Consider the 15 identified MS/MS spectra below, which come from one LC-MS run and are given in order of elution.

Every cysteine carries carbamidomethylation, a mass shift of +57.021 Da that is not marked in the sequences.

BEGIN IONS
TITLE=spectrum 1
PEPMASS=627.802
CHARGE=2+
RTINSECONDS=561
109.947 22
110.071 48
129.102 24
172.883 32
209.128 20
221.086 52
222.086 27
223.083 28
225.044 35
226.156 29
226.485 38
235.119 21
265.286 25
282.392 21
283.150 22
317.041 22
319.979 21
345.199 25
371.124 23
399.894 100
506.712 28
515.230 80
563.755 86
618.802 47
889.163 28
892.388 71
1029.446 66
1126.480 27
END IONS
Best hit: KPHNEHSYSR
Probability correct: 90%
Alternatives: none found
Molecular formula: C53H79N19O17; Theoretical neutral mass: 1253.5901 Da; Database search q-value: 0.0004; Protein's organism: Saccharomyces cerevisiae
Identified fragments:
892.388	y7+
1029.446	y8+
515.230	y8++
1126.480	y9+
563.755	y9++
226.156	b2+
506.712	y8-NH3++
209.128	b2-NH3+
345.199	b3-H2O+
618.802	parent-H2O++
235.119	PH internal
110.071	imm H

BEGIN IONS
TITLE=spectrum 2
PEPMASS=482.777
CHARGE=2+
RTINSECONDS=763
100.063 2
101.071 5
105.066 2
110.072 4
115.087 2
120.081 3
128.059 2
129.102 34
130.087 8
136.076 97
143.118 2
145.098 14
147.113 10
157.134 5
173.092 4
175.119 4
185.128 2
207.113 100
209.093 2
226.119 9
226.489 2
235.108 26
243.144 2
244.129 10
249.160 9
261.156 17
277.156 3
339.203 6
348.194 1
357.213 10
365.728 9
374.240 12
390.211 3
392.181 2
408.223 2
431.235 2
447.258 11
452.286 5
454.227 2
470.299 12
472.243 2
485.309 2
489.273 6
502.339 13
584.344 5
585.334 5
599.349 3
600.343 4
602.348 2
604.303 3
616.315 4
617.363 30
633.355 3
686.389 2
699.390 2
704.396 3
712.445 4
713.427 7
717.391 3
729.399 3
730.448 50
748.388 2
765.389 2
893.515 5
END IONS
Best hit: AYLDKLNK
Probability correct: 99%
Alternatives: none found
Molecular formula: C44H73N11O13; Theoretical neutral mass: 963.5389 Da; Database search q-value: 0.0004; Protein's organism: Saccharomyces cerevisiae
Identified fragments:
147.113	y1+
261.156	y2+
374.240	y3+
502.339	y4+
617.363	y5+
730.448	y6+
365.728	y6++
893.515	y7+
447.258	y7++
235.108	b2+
348.194	b3+
704.396	b6+
129.102	y1-H2O+
130.087	y1-NH3+
243.144	y2-H2O+
244.129	y2-NH3+
357.213	y3-NH3+
485.309	y4-NH3+
599.349	y5-H2O+
600.343	y5-NH3+
712.445	y6-H2O+
713.427	y6-NH3+
686.389	b6-H2O+
207.113	a2+
249.160	YL-CO internal
277.156	YL internal
392.181	YLD internal
470.299	LDKL internal
136.076	imm Y

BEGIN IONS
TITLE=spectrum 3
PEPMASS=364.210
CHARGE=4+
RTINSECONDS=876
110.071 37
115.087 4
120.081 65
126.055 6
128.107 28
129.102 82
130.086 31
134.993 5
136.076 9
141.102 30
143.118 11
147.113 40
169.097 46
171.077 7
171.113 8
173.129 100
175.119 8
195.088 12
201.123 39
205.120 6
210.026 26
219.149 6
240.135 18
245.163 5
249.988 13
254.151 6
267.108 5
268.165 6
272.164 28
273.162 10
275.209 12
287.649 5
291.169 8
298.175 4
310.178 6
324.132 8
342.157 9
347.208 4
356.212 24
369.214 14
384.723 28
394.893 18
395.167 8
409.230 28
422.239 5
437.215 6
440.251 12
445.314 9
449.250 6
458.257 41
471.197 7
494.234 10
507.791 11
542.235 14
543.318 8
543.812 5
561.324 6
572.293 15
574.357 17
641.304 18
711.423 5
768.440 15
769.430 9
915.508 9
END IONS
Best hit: SIAPAVFGHEAVKK
Probability correct: 99%
Alternatives: none found
Molecular formula: C67H108N18O18; Theoretical neutral mass: 1452.8089 Da; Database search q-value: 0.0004; Protein's organism: Saccharomyces cerevisiae
Identified fragments:
147.113	y1+
275.209	y2+
445.314	y4+
574.357	y5+
711.423	y6+
356.212	y6++
768.440	y7+
384.723	y7++
915.508	y8+
458.257	y8++
507.791	y9++
394.893	y11+++
201.123	b2+
272.164	b3+
369.214	b4+
440.251	b5+
129.102	y1-H2O+
130.086	y1-NH3+
347.208	y6-H2O++
449.250	y8-H2O++
254.151	b3-H2O+
422.239	b5-H2O+
173.129	a2+
141.102	AP-CO internal
143.118	AV-CO internal
169.097	AP internal
171.113	AV internal
195.088	GH internal
240.135	APA internal
267.108	HE internal
268.165	PAV internal
324.132	GHE internal
342.157	FGH internal
395.167	GHEA internal
437.215	HEAV internal
471.197	FGHE internal
110.071	imm H
120.081	imm F

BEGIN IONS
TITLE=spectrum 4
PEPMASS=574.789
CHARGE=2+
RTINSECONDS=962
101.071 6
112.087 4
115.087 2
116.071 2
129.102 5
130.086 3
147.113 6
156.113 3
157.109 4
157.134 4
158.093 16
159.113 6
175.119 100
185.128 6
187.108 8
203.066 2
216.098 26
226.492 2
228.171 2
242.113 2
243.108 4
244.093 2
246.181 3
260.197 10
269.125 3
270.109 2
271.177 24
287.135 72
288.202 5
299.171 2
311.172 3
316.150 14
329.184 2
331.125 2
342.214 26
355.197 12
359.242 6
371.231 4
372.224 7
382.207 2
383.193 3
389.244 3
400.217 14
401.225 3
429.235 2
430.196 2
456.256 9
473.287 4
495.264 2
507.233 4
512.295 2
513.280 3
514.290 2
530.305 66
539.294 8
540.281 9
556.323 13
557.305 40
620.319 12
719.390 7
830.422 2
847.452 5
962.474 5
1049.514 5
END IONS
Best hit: VSDQVLNSMR
Probability correct: 99%
Alternatives: none found
Molecular formula: C46H81N15O17S; Theoretical neutral mass: 1147.5656 Da; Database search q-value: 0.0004; Protein's organism: Saccharomyces cerevisiae
Identified fragments:
175.119	y1+
507.233	y4+
620.319	y5+
719.390	y6+
847.452	y7+
962.474	y8+
1049.514	y9+
187.108	b2+
430.196	b4+
157.109	y1-H2O+
158.093	y1-NH3+
830.422	y7-NH3+
159.113	a2+
331.125	SDQ internal
101.071	imm Q
112.087	imm R-NH3

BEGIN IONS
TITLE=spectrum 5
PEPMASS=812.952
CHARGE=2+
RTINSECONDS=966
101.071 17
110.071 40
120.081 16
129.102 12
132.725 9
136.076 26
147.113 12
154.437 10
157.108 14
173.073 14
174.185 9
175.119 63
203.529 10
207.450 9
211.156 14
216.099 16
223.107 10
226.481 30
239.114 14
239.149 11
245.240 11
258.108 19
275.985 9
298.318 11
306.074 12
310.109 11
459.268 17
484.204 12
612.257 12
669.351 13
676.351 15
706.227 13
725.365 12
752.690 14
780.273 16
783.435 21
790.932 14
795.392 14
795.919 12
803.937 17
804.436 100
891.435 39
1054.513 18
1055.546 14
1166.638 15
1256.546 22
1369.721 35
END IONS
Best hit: RVPSTVFIHENGIR
Probability correct: 90%
Alternatives: none found
Molecular formula: C72H117N23O20; Theoretical neutral mass: 1623.8845 Da; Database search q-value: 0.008; Protein's organism: Saccharomyces cerevisiae
Identified fragments:
175.119	y1+
459.268	y4+
725.365	y6+
1369.721	y12+
1166.638	b10+
669.351	b12++
157.108	y1-H2O+
239.149	b2-NH3+
803.937	parent-H2O++
804.436	parent-NH3++
110.071	imm H
120.081	imm F

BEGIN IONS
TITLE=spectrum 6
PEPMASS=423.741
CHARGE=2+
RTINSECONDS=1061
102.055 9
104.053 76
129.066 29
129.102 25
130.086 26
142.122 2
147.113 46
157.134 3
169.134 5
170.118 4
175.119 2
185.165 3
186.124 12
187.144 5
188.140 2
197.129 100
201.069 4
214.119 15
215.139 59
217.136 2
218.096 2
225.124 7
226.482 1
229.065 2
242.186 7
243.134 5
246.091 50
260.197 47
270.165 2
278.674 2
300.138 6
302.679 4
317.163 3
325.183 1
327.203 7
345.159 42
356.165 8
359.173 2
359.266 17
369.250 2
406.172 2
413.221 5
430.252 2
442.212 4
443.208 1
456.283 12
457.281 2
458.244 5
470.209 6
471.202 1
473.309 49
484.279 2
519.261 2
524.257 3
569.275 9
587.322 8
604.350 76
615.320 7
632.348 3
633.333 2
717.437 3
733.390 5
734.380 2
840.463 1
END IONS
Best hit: EIMNVLK
Probability correct: 99%
Alternatives: none found
Molecular formula: C37H67N9O11S; Theoretical neutral mass: 845.4681 Da; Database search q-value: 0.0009; Protein's organism: Saccharomyces cerevisiae
Identified fragments:
147.113	y1+
260.197	y2+
359.266	y3+
473.309	y4+
604.350	y5+
302.679	y5++
717.437	y6+
243.134	b2+
129.102	y1-H2O+
130.086	y1-NH3+
242.186	y2-H2O+
456.283	y4-NH3+
587.322	y5-NH3+
225.124	b2-H2O+
356.165	b3-H2O+
470.209	b4-H2O+
569.275	b5-H2O+
102.055	a1+
215.139	a2+
186.124	NV-CO internal
214.119	NV internal
218.096	MN-CO internal
246.091	MN internal
327.203	NVL internal
345.159	MNV internal
359.173	IMN internal
458.244	IMNV internal
104.053	imm M

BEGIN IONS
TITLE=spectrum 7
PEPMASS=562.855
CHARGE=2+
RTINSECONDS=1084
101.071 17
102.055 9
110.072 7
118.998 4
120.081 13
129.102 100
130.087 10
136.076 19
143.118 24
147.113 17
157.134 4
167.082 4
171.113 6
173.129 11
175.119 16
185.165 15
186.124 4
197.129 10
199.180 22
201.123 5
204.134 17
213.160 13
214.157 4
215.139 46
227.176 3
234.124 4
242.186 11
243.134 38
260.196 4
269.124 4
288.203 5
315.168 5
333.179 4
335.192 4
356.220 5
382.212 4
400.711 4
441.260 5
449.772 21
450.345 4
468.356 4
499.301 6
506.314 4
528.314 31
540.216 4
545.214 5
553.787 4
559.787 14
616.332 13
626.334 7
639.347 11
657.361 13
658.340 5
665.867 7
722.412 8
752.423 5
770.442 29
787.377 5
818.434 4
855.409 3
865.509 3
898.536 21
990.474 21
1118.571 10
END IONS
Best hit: LLKLEPGNIK
Probability correct: 99%
Alternatives: none found
Molecular formula: C52H93N13O14; Theoretical neutral mass: 1123.6965 Da; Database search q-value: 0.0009; Protein's organism: Saccharomyces cerevisiae
Identified fragments:
147.113	y1+
260.196	y2+
528.314	y5+
657.361	y6+
770.442	y7+
898.536	y8+
449.772	y8++
506.314	y9++
227.176	b2+
468.356	b4+
865.509	b8+
129.102	y1-H2O+
130.087	y1-NH3+
242.186	y2-H2O+
639.347	y6-H2O+
752.423	y7-H2O+
441.260	y8-NH3++
450.345	b4-H2O+
199.180	a2+
269.124	PGN internal
382.212	PGNI internal
102.055	imm E
Likely interfering peptide: LEIVLKGDEKDLEGK, 3+, precursor 562.65. Ions: y2+ 204.134, b2+ 243.134, y3+ 333.179, b3+ 356.220, y9+ 990.474, y10+ 1118.571

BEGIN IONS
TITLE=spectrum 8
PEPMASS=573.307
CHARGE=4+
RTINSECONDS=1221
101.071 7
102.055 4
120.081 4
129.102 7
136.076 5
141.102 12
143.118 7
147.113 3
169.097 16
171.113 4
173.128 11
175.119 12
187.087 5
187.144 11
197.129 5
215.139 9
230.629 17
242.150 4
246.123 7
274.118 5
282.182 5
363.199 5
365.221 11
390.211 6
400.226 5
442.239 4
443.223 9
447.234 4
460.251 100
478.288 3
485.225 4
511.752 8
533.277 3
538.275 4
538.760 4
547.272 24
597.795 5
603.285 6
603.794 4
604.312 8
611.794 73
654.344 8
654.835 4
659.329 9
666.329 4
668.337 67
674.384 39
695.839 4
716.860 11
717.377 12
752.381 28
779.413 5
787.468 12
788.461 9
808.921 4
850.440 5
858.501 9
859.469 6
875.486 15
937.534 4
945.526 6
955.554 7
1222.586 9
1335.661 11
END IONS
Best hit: RKDHEINEAELPALTLPTSR
Probability correct: 99%
Alternatives: none found
Molecular formula: C98H164N30O33; Theoretical neutral mass: 2289.2077 Da; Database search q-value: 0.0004; Protein's organism: Saccharomyces cerevisiae
Identified fragments:
175.119	y1+
363.199	y3+
460.251	y4+
230.629	y4++
674.384	y6+
787.468	y7+
858.501	y8+
955.554	y9+
478.288	y9++
400.226	b3+
666.329	b5+
779.413	b6+
390.211	b6++
447.234	b7++
511.752	b8++
547.272	b9++
1222.586	b10+
611.794	b10++
1335.661	b11+
668.337	b11++
716.860	b12++
752.381	b13++
808.921	b14++
442.239	y4-H2O+
443.223	y4-NH3+
937.534	y9-H2O+
538.275	b9-H2O++
538.760	b9-NH3++
603.285	b10-NH3++
659.329	b11-H2O++
850.440	b15-H2O++
141.102	PA-CO internal
169.097	PA internal
187.144	LT-CO internal
197.129	LT-H2O internal
215.139	LT internal
282.182	LPA internal
102.055	imm E

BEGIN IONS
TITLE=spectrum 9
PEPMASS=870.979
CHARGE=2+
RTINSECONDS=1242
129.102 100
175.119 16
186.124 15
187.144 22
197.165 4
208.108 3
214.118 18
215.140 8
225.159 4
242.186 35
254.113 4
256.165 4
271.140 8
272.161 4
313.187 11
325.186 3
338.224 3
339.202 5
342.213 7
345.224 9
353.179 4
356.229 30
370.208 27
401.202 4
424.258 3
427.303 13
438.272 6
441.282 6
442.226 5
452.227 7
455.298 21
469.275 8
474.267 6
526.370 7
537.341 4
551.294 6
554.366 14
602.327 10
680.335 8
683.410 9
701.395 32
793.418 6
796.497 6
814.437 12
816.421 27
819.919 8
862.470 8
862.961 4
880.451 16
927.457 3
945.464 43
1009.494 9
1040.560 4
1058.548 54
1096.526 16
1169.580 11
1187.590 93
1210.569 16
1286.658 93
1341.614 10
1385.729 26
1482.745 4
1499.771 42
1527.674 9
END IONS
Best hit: LKNVVELEDVQEAVR
Probability correct: 99%
Alternatives: none found
Molecular formula: C75H129N21O26; Theoretical neutral mass: 1739.9418 Da; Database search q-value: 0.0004; Protein's organism: Saccharomyces cerevisiae
Identified fragments:
175.119	y1+
345.224	y3+
474.267	y4+
602.327	y5+
701.395	y6+
816.421	y7+
945.464	y8+
1058.548	y9+
1187.590	y10+
1286.658	y11+
1385.729	y12+
1499.771	y13+
814.437	y14++
242.186	b2+
356.229	b3+
455.298	b4+
554.366	b5+
683.410	b6+
796.497	b7+
1040.560	b9+
927.457	y8-H2O+
1169.580	y10-H2O+
1482.745	y13-NH3+
225.159	b2-NH3+
339.202	b3-NH3+
438.272	b4-NH3+
537.341	b5-NH3+
427.303	a4+
526.370	a5+
862.470	parent-NH3++
186.124	NV-CO internal
214.118	NV internal
313.187	NVV internal
342.213	KNV internal
441.282	KNVV internal
442.226	NVVE internal
Likely interfering peptide: TLGEMNSESLEVNYR, 2+, precursor 871.41. Ions: b2+ 215.140, b3+ 272.161, b4+ 401.202, y3+ 452.227, y4+ 551.294, y5+ 680.335, y6+ 793.418, y7+ 880.451, y8+ 1009.494, y9+ 1096.526, y10+ 1210.569, y11+ 1341.614, y13+ 1527.674

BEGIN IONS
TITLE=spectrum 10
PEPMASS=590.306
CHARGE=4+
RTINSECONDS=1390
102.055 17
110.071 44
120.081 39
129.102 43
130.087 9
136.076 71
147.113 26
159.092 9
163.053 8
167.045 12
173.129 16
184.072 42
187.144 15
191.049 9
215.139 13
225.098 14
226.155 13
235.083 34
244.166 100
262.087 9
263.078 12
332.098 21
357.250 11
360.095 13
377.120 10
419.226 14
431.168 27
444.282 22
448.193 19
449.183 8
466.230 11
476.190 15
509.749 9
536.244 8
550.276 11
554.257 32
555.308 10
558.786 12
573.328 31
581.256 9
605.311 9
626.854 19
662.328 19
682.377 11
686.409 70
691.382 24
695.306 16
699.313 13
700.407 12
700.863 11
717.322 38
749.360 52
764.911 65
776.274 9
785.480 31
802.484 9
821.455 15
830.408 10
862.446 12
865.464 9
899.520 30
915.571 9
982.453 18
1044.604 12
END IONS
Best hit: HSVTEYIFEAHEIIKREEK
Probability correct: 99%
Alternatives: none found
Molecular formula: C106H164N28O33; Theoretical neutral mass: 2357.2016 Da; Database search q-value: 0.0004; Protein's organism: Saccharomyces cerevisiae
Identified fragments:
147.113	y1+
802.484	y6+
915.571	y7+
1044.604	y8+
626.854	y10++
691.382	y11++
764.911	y12++
821.455	y13++
225.098	b2+
554.257	b5+
717.322	b6+
830.408	b7+
129.102	y1-H2O+
130.087	y1-NH3+
682.377	y11-H2O++
536.244	b5-H2O+
699.313	b6-H2O+
102.055	imm E
110.071	imm H
120.081	imm F
136.076	imm Y

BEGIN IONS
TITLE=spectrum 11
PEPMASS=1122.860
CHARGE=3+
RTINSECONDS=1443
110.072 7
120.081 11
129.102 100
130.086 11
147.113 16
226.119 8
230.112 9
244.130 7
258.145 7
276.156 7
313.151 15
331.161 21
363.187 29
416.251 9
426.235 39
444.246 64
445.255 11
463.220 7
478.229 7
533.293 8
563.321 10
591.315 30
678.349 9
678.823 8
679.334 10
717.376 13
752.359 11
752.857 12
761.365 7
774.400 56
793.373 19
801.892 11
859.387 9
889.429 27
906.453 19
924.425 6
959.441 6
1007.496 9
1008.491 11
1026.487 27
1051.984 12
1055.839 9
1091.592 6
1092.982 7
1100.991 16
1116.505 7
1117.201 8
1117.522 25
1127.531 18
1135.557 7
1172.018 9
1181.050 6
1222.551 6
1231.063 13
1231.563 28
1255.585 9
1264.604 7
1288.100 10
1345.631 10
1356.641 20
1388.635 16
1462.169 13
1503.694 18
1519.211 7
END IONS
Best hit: SDKLFSDITQEANAEDVFTQTHDGPSGLSEK
Probability correct: 99%
Alternatives: none found
Molecular formula: C143H220N38O56; Theoretical neutral mass: 3365.5535 Da; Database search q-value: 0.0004; Protein's organism: Saccharomyces cerevisiae
Identified fragments:
147.113	y1+
276.156	y2+
363.187	y3+
533.293	y5+
717.376	y7+
774.400	y8+
889.429	y9+
1026.487	y10+
1127.531	y11+
1255.585	y12+
1356.641	y13+
678.823	y13++
1503.694	y14+
752.359	y14++
801.892	y15++
959.441	y18++
1051.984	y20++
1116.505	y21++
1231.063	y23++
1388.635	y26++
1462.169	y27++
331.161	b3+
444.246	b4+
591.315	b5+
678.349	b6+
793.373	b7+
906.453	b8+
1007.496	b9+
1135.557	b10+
1264.604	b11+
129.102	y1-H2O+
130.086	y1-NH3+
258.145	y2-H2O+
1172.018	y22-NH3++
1222.551	y23-NH3++
313.151	b3-H2O+
426.235	b4-H2O+
1288.100	b23-H2O++
416.251	a4+
563.321	a5+
230.112	TQ internal
244.130	DK internal
463.220	LFSD internal
478.229	FTQT internal
110.072	imm H
120.081	imm F
752.857	y14++ M+1
1008.491	b9+ M+1
1231.563	y23++ M+1

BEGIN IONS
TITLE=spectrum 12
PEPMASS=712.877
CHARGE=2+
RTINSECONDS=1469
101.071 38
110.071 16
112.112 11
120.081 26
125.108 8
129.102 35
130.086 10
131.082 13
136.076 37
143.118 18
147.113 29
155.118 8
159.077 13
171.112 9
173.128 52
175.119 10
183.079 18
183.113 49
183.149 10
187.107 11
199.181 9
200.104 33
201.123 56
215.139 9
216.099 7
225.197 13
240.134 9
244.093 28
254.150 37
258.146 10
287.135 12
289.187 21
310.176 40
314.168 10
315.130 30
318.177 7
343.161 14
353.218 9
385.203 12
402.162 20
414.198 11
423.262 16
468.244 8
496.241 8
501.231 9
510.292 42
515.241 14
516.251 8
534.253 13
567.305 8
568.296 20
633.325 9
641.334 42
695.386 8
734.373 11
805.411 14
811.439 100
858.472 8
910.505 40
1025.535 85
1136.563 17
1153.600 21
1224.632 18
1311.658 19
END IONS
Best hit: LSAQDVVAMSLYK
Probability correct: 99%
Alternatives: none found
Molecular formula: C63H105N15O20S; Theoretical neutral mass: 1423.7381 Da; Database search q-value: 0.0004; Protein's organism: Saccharomyces cerevisiae
Identified fragments:
147.113	y1+
310.176	y2+
423.262	y3+
510.292	y4+
641.334	y5+
811.439	y7+
910.505	y8+
1025.535	y9+
1153.600	y10+
1224.632	y11+
1311.658	y12+
201.123	b2+
515.241	b5+
129.102	y1-H2O+
130.086	y1-NH3+
1136.563	y10-NH3+
568.296	y10-H2O++
183.113	b2-H2O+
254.150	b3-H2O+
173.128	a2+
131.082	SA-CO internal
143.118	VA-CO internal
159.077	SA internal
171.112	VA internal
200.104	AQ internal
216.099	QD-CO internal
244.093	QD internal
287.135	SAQ internal
315.130	AQD internal
343.161	QDV internal
402.162	SAQD internal
414.198	AQDV internal
101.071	imm Q
136.076	imm Y

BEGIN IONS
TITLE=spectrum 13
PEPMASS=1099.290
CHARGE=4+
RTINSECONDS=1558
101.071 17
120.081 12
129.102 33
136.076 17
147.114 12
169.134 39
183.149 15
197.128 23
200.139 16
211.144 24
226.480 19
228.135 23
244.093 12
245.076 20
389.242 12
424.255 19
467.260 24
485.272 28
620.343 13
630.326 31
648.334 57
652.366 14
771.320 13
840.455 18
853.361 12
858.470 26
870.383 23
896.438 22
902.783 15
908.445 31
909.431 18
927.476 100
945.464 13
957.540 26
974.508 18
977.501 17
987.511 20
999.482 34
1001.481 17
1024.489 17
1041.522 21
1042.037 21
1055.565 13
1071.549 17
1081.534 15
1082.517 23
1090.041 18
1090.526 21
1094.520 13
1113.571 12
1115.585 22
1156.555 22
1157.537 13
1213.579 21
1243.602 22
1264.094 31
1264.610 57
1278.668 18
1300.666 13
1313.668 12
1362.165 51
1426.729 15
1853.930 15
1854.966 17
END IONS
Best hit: ENKLYPIVNLDEDQPVTNDDEVPSMLFYKENLQNLEK
Probability correct: 90%
Alternatives: none found
Molecular formula: C194H301N47O67S; Theoretical neutral mass: 4393.1312 Da; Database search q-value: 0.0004; Protein's organism: Saccharomyces cerevisiae
Identified fragments:
147.114	y1+
389.242	y3+
987.511	y8+
1278.668	y10+
1853.930	y15+
927.476	y15++
1041.522	y17++
1156.555	y19++
1213.579	y20++
1264.094	y21++
1362.165	y23++
908.445	y23+++
244.093	b2+
485.272	b4+
648.334	b5+
858.470	b7+
957.540	b8+
129.102	y1-H2O+
1090.041	y18-H2O++
467.260	b4-H2O+
630.326	b5-H2O+
840.455	b7-H2O+
1090.526	b19-H2O++
620.343	a5+
169.134	PV-CO internal
183.149	PI-CO internal
197.128	PV internal
200.139	NL-CO internal
211.144	PI internal
228.135	NL internal
245.076	DE internal
424.255	PIVN internal
652.366	PIVNLD internal
101.071	imm Q
120.081	imm F
136.076	imm Y

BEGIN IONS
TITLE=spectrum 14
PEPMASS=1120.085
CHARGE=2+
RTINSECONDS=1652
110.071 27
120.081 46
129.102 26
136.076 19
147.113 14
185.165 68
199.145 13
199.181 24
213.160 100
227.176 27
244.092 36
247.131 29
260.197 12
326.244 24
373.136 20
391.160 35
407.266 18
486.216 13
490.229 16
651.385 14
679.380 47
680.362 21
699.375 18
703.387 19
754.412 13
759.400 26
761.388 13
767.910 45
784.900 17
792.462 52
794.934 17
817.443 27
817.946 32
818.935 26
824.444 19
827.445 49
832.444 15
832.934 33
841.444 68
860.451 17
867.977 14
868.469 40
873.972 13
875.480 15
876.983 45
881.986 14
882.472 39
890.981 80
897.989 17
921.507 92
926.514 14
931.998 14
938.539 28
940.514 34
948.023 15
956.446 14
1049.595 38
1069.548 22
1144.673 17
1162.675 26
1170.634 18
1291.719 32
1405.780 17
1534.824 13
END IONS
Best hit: LDISHNFEITGISIYEFLK
Probability correct: 90%
Alternatives: none found
Molecular formula: C105H159N23O31; Theoretical neutral mass: 2238.1572 Da; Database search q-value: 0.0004; Protein's organism: Saccharomyces cerevisiae
Identified fragments:
147.113	y1+
260.197	y2+
407.266	y3+
699.375	y5+
1170.634	y10+
956.446	b8+
129.102	y1-H2O+
110.071	imm H
120.081	imm F
136.076	imm Y

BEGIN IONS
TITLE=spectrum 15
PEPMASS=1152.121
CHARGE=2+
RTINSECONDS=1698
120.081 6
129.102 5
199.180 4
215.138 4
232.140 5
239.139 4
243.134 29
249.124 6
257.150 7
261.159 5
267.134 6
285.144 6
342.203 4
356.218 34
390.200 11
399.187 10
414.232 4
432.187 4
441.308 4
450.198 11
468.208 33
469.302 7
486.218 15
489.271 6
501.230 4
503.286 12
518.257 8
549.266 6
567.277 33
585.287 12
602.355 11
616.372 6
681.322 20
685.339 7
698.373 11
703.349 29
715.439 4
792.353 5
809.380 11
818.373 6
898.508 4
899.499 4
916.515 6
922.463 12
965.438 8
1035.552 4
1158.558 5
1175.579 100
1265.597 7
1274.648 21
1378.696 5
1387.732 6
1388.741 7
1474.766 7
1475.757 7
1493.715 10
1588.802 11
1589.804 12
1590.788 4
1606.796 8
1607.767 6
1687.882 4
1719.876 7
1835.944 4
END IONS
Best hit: IELIFVNSLVPIFDGNNSVGR
Probability correct: 99%
Alternatives: none found
Molecular formula: C105H167N27O31; Theoretical neutral mass: 2302.2321 Da; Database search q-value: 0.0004; Protein's organism: Saccharomyces cerevisiae
Identified fragments:
232.140	y2+
703.349	y7+
818.373	y8+
965.438	y9+
1175.579	y11+
1274.648	y12+
1387.732	y13+
1474.766	y14+
1588.802	y15+
1687.882	y16+
243.134	b2+
356.218	b3+
469.302	b4+
616.372	b5+
715.439	b6+
916.515	b8+
685.339	y7-H2O+
1158.558	y11-NH3+
898.508	b8-H2O+
215.138	a2+
441.308	a4+
261.159	IF internal
414.232	VNSL internal
503.286	ELIF internal
120.081	imm F
1388.741	y13+ M+1
1475.757	y14+ M+1
1589.804	y15+ M+1

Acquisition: The analysed material came from Saccharomyces cerevisiae. Digested with trypsin. These spectra were measured on Orbitrap Exploris 480.